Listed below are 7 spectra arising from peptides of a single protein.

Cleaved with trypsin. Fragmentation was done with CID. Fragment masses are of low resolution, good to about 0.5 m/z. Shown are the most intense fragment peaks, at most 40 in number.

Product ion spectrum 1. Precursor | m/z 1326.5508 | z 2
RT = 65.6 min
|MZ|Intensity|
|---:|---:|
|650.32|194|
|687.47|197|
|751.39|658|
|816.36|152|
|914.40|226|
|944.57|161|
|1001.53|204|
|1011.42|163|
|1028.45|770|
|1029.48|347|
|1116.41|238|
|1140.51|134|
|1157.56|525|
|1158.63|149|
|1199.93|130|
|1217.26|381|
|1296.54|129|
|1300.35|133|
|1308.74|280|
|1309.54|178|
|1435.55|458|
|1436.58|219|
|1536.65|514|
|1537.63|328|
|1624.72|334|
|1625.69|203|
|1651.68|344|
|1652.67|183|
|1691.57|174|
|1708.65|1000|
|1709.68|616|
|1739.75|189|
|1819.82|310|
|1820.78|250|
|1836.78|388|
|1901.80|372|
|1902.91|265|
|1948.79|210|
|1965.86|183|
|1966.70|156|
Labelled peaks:
y5: 650.32
y6 +T: 751.39
y7 +Y: 914.40
y8 +N: 1028.45
y9 +E: 1157.56
y11 +DY: 1435.55
y12 +T: 1536.65
y13 +D: 1651.68
y14 +G: 1708.65
y15 +Q: 1836.78
y16 +E: 1965.86
b6: 687.47
b7 +E: 816.36
b8 +Q: 944.57
b9 +G: 1001.53
b10 +D: 1116.41
b14: 1624.72
b16 +NY: 1901.80
y8-NH3: 1011.42
y9-NH3: 1140.51
y16-NH3: 1948.79
y8 isotope: 1029.48
y9 isotope: 1158.63
y11 isotope: 1436.58
y12 isotope: 1537.63
b14 isotope: 1625.69
y13 isotope: 1652.67
y14 isotope: 1709.68
b16 isotope: 1902.91
y16 isotope: 1966.70
Interpretation: AMELLEEQGDTDYENYTENMEK
Assignment confidence: almost certain

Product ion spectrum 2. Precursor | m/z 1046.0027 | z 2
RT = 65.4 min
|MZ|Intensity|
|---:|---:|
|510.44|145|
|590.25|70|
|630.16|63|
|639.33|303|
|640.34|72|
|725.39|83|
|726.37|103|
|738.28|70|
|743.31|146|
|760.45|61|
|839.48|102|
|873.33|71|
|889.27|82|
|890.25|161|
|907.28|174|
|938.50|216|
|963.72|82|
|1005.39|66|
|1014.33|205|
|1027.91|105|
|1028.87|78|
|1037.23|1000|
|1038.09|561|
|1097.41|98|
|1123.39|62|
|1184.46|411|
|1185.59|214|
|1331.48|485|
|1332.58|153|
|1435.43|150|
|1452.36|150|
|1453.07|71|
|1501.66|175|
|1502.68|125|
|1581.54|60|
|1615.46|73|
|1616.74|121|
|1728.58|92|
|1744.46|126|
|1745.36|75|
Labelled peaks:
y4: 510.44
y5 +E: 639.33
y6 +V: 738.28
y7 +T: 839.48
y9 +EE: 1097.41
y10 +S: 1184.46
y11 +F: 1331.48
y13 +GL: 1501.66
y14 +N: 1615.46
y15 +L: 1728.58
y16++ +M(ox): 938.50
b5: 590.25
b7 +GL: 760.45
b8 +F: 907.28
b10 +SE: 1123.39
b13 +ETV: 1452.36
b14 +E: 1581.54
b15 +Y: 1744.46
b6-NH3: 630.16
b7-NH3: 743.31
b8-H2O: 889.27
b8-NH3: 890.25
b13-NH3: 1435.43
precursor-H2O++: 1037.23
y5 isotope: 640.34
y10 isotope: 1185.59
y11 isotope: 1332.58
y13 isotope: 1502.68
b15 isotope: 1745.36
Interpretation: TNM(ox)LNGLFSEETVEYTVK
Assignment confidence: almost certain

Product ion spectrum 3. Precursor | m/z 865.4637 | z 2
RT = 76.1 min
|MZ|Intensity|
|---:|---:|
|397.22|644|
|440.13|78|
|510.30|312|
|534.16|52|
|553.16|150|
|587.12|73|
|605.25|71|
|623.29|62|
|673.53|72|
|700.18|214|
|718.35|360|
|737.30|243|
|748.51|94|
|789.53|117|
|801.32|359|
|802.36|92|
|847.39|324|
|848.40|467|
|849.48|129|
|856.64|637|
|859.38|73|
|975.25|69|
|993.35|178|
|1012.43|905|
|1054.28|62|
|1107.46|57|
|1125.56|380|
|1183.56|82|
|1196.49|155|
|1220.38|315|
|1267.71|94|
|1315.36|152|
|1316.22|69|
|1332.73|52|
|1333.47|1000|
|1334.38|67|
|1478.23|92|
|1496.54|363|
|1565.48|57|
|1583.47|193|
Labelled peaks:
y3 +YSK: 397.22
y4 +I: 510.30
y5 +L: 623.29
y6 +N: 737.30
y8 +FQ: 1012.43
y9 +I: 1125.56
y10 +A: 1196.49
y11 +A: 1267.71
y13++ +LD: 748.51
b5: 534.16
b7 +AI: 718.35
b9 +FQ: 993.35
b11 +NL: 1220.38
b12 +I: 1333.47
b13 +Y: 1496.54
b14 +S: 1583.47
b6-H2O: 587.12
b7-H2O: 700.18
b9-H2O: 975.25
precursor-H2O++: 856.64
b12 isotope: 1334.38
Interpretation: FSLDAAIFQNLIYSK
Assignment confidence: almost certain

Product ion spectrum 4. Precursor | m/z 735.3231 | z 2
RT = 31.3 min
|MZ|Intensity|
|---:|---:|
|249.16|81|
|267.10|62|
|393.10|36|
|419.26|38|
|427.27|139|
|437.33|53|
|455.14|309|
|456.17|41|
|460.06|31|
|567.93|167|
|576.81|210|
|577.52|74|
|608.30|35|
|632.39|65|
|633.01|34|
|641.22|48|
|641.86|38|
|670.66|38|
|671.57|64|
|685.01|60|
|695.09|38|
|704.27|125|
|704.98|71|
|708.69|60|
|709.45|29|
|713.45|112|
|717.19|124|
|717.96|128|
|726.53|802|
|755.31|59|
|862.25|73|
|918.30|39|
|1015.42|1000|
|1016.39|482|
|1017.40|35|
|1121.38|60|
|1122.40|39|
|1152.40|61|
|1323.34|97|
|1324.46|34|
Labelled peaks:
y5: 608.30
y6 +F: 755.31
y7 +Y: 918.30
y8 +P: 1015.42
y9 +H: 1152.40
y9++: 576.81
y10++ +E: 641.22
b4: 455.14
b7 +PYF: 862.25
b9 +MQ: 1121.38
b11 +SD: 1323.34
y9-H2O++: 567.93
precursor-H2O++: 726.53
b4 isotope: 456.17
y8 isotope: 1016.39
b9 isotope: 1122.40
b11 isotope: 1324.46
Interpretation: TSEHPYFMQSDK
Assignment confidence: almost certain

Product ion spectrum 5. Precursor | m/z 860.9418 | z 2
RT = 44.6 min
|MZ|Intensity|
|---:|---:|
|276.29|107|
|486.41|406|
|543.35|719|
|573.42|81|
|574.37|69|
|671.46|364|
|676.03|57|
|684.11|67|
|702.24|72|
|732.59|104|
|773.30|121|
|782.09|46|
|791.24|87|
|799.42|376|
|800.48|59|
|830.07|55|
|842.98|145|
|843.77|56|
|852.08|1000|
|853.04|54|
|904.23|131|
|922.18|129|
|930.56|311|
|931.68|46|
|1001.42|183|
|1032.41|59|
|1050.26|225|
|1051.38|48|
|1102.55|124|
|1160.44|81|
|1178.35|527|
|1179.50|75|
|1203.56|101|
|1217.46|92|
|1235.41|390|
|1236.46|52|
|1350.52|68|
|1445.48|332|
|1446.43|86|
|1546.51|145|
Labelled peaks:
y2 +TR: 276.29
y4 +PI: 486.41
y5 +G: 543.35
y6 +Q: 671.46
y7 +Q: 799.42
y8 +M: 930.56
y9 +A: 1001.42
y10 +T: 1102.55
y11 +T: 1203.56
y12 +M(ox): 1350.52
y12++: 676.03
y13++ +L: 732.59
y14++ +V: 782.09
b8: 791.24
b9 +M: 922.18
b10 +Q: 1050.26
b11 +Q: 1178.35
b12 +G: 1235.41
b14 +PI: 1445.48
b15 +T: 1546.51
b7-H2O: 702.24
b8-H2O: 773.30
b9-H2O: 904.23
b10-H2O: 1032.41
b11-H2O: 1160.44
b12-H2O: 1217.46
precursor-H2O++: 852.08
y7 isotope: 800.48
y8 isotope: 931.68
b10 isotope: 1051.38
b11 isotope: 1179.50
b12 isotope: 1236.46
b14 isotope: 1446.43
Interpretation: ASVLM(ox)TTAMQQGPITR
Assignment confidence: almost certain

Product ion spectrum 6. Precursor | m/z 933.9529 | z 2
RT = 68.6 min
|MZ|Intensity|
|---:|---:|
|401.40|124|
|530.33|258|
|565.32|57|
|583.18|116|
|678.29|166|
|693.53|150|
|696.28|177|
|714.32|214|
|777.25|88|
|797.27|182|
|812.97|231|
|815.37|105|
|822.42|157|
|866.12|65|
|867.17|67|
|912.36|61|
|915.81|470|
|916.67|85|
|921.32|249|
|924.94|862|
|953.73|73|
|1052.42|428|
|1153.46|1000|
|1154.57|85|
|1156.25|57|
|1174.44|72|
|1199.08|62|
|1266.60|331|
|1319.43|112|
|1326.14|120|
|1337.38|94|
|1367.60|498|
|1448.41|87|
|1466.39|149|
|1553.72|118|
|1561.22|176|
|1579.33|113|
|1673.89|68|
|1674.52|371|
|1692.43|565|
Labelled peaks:
y3 +LIR: 401.40
y4 +E: 530.33
y5 +Y: 693.53
y6 +E: 822.42
y8 +DD: 1052.42
y9 +T: 1153.46
y10 +L: 1266.60
y11 +T: 1367.60
y13 +GE: 1553.72
y13++: 777.25
y14++ +A: 812.97
b7: 714.32
b8 +T: 815.37
b11 +DDE: 1174.44
b6-H2O: 583.18
b7-H2O: 696.28
b8-H2O: 797.27
b9-H2O: 912.36
b12-H2O: 1319.43
precursor-H2O++: 924.94
y9 isotope: 1154.57
Interpretation: ELAGETLTDDEYELIR
Assignment confidence: almost certain

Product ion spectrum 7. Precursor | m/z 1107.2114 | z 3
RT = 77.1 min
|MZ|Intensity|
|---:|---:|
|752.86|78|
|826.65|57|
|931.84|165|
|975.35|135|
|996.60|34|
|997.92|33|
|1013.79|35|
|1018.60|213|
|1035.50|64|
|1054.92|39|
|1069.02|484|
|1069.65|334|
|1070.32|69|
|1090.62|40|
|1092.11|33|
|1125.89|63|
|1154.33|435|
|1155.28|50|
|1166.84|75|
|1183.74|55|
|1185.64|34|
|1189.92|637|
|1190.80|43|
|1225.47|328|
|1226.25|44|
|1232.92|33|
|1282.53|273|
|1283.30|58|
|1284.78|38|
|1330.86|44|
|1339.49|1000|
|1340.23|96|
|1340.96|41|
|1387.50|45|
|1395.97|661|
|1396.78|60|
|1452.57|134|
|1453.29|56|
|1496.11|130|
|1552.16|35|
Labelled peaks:
y9: 1185.64
y12++ +GFD: 752.86
y15++ +PIF: 931.84
y16++ +S: 975.35
y17++ +S: 1018.60
y18++ +T: 1069.02
y20++ +GI: 1154.33
y22++ +AA: 1225.47
y24++ +NN: 1339.49
y25++ +I: 1395.97
y26++ +L: 1452.57
y27++ +S: 1496.11
b12: 1183.74
b13 +T: 1284.78
y21++ or b23++: 1189.92
y10-H2O or y23++: 1282.53
Interpretation: SELSLINNAAGITSSPIFGFDEDYSQYKPR
Assignment confidence: almost certain

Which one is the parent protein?
DUF3160 domain-containing protein (SAMN02745229_03167, A0A1M6BJ46, Butyrivibrio fibrisolvens).

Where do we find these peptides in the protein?
TNMLNGLFSEETVEYTVK (79-96), SELSLINNAAGITSSPIFGFDEDYSQYKPR (244-273), ASVLMTTAMQQGPITR (307-322), FSLDAAIFQNLIYSK (412-426), AMELLEEQGDTDYENYTENMEK (453-474), TSEHPYFMQSDK (507-518), ELAGETLTDDEYELIR (614-629).

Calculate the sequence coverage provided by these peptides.
Sequence coverage is 17% (129 of 757 residues).